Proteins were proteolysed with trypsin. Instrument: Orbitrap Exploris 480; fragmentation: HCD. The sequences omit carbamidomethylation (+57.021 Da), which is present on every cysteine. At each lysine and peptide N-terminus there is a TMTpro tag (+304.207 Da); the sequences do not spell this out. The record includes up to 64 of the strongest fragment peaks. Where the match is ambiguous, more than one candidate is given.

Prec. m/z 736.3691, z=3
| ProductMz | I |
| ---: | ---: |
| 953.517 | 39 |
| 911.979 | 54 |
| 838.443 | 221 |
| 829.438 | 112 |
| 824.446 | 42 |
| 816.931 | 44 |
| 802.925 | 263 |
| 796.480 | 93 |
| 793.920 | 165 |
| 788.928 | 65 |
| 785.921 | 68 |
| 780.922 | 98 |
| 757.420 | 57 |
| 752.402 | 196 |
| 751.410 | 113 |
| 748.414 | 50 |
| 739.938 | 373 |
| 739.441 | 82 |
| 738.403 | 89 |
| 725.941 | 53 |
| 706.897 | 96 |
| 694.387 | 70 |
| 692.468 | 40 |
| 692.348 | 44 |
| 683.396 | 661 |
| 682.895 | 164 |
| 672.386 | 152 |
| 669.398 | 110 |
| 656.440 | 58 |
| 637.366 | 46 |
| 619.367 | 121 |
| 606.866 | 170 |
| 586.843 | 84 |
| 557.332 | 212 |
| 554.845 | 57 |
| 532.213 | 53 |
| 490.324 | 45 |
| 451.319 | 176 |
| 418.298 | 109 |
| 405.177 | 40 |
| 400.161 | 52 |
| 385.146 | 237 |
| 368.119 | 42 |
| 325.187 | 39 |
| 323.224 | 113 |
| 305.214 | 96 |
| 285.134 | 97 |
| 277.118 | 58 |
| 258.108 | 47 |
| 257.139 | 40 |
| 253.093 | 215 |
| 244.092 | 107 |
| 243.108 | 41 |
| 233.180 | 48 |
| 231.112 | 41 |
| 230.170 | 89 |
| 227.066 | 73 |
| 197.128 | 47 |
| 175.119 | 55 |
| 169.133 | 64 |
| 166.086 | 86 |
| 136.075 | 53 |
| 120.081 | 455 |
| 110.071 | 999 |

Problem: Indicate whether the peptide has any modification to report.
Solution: Negative.

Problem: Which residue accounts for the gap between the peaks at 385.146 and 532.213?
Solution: Subtraction gives 147.067, which matches the residue mass of phenylalanine (F) (147.068).

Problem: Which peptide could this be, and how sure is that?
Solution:
- LVRPEVDVMCTAFHDN (confidence 0.99)

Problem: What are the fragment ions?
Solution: imm(H) (110.071) | imm(F) (120.081) | internal HD (253.093) | internal FH-CO (257.139) | internal FH (285.134) | whole tag (305.214) | y3-NH3+ (368.119) | y3+ (385.146) | internal FHD (400.161) | b1+ (418.298) | y4+ (532.213) | b7++ (557.332) | b8++ (606.866) | b3-NH3+ (656.440) | b9++ (672.386) | b10++ (752.402) | b11-H2O++ (793.920) | b11++ (802.925) | b12-H2O++ (829.438) | b12++ (838.443) | b13++ (911.979)

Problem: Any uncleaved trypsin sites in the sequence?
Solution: Missed sites: 0.

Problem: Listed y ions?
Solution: y3 and y4.

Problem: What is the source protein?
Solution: Albumin (ALB, P02768), residues 139 to 154.